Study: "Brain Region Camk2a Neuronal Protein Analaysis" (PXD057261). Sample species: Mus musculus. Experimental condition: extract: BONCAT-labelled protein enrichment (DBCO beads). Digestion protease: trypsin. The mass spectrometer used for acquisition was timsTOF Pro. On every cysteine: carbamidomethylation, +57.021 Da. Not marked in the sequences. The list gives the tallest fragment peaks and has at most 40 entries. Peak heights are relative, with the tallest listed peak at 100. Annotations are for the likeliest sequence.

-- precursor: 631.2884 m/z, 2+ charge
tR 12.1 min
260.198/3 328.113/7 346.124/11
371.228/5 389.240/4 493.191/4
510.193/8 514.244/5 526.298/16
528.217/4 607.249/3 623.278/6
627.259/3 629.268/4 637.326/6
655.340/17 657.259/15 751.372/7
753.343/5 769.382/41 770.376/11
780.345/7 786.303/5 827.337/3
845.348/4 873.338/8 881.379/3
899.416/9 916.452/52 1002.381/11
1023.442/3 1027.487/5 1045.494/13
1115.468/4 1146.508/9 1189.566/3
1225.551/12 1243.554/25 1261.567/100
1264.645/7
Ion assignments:
260.198: y2
389.240: y3
526.298: y4
655.340: y5
769.382: y6
916.452: y7
1045.494: y8
346.124: b3
493.191: b4
873.338: b7
1002.381: b8
1115.468: b9
371.228: y3-H2O
637.326: y5-H2O
751.372: y6-H2O
899.416: y7-NH3
1027.487: y8-H2O
514.244: y8-H2O++
328.113: b3-H2O
845.348: a7
1261.567: parent
510.193: NEHE internal
528.217: FNEH internal
Ranking:
  (+27.99)-STEFNEHELK - 0.85
Elemental formula: C54H80N14O21 | Mass error: +0.0 ppm | Backbone bonds with an ion: 8 of 9 | Source protein: Visinin-like protein 1 (Vsnl1, P62761) | Taxon: Mus musculus